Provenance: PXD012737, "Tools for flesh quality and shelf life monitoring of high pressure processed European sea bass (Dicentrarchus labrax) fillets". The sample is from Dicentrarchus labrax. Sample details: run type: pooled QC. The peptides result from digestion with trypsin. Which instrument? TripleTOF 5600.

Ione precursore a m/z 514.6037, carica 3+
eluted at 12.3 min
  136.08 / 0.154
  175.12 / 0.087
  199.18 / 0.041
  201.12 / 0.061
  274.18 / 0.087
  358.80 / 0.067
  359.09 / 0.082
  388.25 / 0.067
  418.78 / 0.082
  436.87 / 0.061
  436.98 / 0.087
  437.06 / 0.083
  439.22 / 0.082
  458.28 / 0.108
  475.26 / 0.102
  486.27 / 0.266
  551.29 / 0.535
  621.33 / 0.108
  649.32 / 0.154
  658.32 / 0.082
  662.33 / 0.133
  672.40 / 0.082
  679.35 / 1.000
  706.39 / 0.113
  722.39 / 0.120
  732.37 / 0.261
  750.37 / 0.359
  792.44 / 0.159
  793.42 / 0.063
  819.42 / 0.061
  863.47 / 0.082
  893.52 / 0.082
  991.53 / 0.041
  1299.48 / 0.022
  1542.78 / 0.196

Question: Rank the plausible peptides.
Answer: RESIYTIQYNVR (prob. 0.90)

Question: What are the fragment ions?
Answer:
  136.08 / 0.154 imm. Y
  175.12 / 0.087 y1
  199.18 / 0.041 unknown
  201.12 / 0.061 internal SI
  274.18 / 0.087 y2
  358.80 / 0.067 unknown
  359.09 / 0.082 unknown
  388.25 / 0.067 unknown
  418.78 / 0.082 unknown
  436.87 / 0.061 unknown
  436.98 / 0.087 unknown
  437.06 / 0.083 unknown
  439.22 / 0.082 unknown
  458.28 / 0.108 unknown
  475.26 / 0.102 unknown
  486.27 / 0.266 b4
  551.29 / 0.535 y4
  621.33 / 0.108 unknown
  649.32 / 0.154 b5
  658.32 / 0.082 unknown
  662.33 / 0.133 y5-NH3
  672.40 / 0.082 unknown
  679.35 / 1.000 y5
  706.39 / 0.113 unknown
  722.39 / 0.120 a6
  732.37 / 0.261 b6-H2O
  750.37 / 0.359 b6
  792.44 / 0.159 y6
  793.42 / 0.063 unknown
  819.42 / 0.061 unknown
  863.47 / 0.082 b7
  893.52 / 0.082 unknown
  991.53 / 0.041 b8
  1299.48 / 0.022 unknown
  1542.78 / 0.196 unknown

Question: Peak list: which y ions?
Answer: y1, y2, y4, y5 and y6.